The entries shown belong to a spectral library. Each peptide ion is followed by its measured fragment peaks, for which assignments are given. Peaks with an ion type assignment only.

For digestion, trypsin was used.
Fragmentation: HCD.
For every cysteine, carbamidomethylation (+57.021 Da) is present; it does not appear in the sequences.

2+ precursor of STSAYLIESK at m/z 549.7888
129.102 100 y1-H2O
130.087 46 y1-NH3
136.076 80 Imm-Y
147.113 87 y1
161.092 60 a2
171.076 38 b2-H2O
189.087 46 b2
234.145 51 y2
258.108 35 b3-H2O
476.272 38 y4
589.355 35 y5
752.419 54 y6
910.489 65 y8
Conf.: 99%

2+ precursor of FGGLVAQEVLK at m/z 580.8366
102.055 14 Imm-E
120.081 100 Imm-F
129.102 22 y1-H2O
130.086 9 y1-NH3
147.112 20 y1
185.165 18 internal LV-CO
205.097 21 b2
213.159 10 internal LV
228.135 10 internal GGL
262.118 56 b3
347.206 25 a4
375.201 11 b4
428.214 13 internal VAQE
616.366 9 y5
687.404 49 y6
786.472 43 y7
956.575 10 y9
1013.596 19 y10
Conf.: 99%

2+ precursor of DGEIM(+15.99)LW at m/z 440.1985
102.055 21 Imm-E
159.092 100 Imm-W
173.056 25 b2
205.097 72 y1
302.097 55 b3
318.182 28 y2
415.186 21 b4
Conf.: 99%